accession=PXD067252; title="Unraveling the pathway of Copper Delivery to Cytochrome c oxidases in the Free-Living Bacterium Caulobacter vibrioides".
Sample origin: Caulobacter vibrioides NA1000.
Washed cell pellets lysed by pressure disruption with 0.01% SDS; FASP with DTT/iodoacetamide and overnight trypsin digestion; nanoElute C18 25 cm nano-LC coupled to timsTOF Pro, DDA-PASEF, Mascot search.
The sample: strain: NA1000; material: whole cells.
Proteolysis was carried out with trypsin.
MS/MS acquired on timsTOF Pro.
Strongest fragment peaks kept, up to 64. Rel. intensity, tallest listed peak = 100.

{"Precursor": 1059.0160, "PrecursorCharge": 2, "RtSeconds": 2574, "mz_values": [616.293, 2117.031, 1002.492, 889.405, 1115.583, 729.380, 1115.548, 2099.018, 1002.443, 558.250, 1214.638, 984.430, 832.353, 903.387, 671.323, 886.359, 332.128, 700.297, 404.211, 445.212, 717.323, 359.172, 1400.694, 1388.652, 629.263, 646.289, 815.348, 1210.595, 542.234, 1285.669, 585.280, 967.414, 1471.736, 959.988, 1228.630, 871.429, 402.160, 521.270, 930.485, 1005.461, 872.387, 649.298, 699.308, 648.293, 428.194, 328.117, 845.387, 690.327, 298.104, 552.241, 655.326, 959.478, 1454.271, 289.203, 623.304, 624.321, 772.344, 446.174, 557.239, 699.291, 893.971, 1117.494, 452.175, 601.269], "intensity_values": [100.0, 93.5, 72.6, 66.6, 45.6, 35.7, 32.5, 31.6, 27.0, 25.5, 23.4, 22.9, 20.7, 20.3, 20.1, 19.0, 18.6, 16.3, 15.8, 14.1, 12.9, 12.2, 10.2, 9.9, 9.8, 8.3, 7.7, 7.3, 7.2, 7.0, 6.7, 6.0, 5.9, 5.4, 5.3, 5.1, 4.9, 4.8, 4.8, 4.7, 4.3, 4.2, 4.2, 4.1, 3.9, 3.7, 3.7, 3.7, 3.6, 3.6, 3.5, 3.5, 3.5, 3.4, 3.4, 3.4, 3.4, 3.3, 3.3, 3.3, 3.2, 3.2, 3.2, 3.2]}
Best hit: AEMLNSADAVILC(cam)LPDDAAK (secure, 99%)
PTMs: carbamidomethylation on C13
Molecular formula: C89H149N23O32S2
Mass error: -0.3 ppm
Bonds covered: 12 of 19
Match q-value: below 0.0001
Protein: N-acetyl-gamma-glutamyl-phosphate reductase (argC, B8H555)
Taxon: Caulobacter vibrioides
Annotated peaks: 332.128 (b3), 359.172 (int MLN), 404.211 (y4), 445.212 (b4), 542.234 (b5-NH3), 616.293 (y6), 629.263 (b6-NH3), 646.289 (b6), 699.308 (b7-H2O), 700.297 (b7-NH3), 717.323 (b7), 729.380 (y7), 832.353 (b8), 872.387 (y8-NH3), 886.359 (b9-NH3), 889.405 (y8), 903.387 (b9), 984.430 (b10-H2O), 1002.443 (b10), 1002.492 (y9), 1115.548 (b11), 1115.583 (y10), 1210.595 (b12-H2O), 1214.638 (y11), 1228.630 (b12), 1285.669 (y12), 1388.652 (b13), 1400.694 (y13), 1471.736 (y14), 2117.031 (precursor)